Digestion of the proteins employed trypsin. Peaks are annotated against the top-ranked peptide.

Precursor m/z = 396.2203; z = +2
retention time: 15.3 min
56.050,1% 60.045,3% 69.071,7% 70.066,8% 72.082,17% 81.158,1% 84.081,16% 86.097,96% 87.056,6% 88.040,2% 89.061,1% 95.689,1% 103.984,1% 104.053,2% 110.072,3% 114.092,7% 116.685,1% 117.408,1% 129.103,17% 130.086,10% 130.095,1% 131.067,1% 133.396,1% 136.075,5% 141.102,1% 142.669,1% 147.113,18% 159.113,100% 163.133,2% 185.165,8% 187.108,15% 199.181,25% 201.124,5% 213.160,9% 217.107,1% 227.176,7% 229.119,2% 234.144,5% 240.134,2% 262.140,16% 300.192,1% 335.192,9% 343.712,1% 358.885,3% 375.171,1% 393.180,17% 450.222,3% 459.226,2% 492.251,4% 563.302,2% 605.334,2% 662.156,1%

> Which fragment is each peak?
a1: 60.045
immonium V: 72.082
immonium K-NH3: 84.081
immonium L/I: 86.097
immonium D: 88.040
immonium M: 104.053
y1-H2O: 129.103
y1-NH3: 130.086
y1: 147.113
a2: 159.113
internal VL-CO: 185.165
b2: 187.108
internal VL: 213.160
y2: 262.140
b3: 300.192
y3-H2O: 375.171
y3: 393.180
internal LVMD: 459.226
y4: 492.251
y5: 605.334

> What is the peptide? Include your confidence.
  SVLVMDK (near certain)

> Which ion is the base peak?
m/z: 159.113 | Ion: a2 | Description: the first 2 residues (SV), charge 1+, minus CO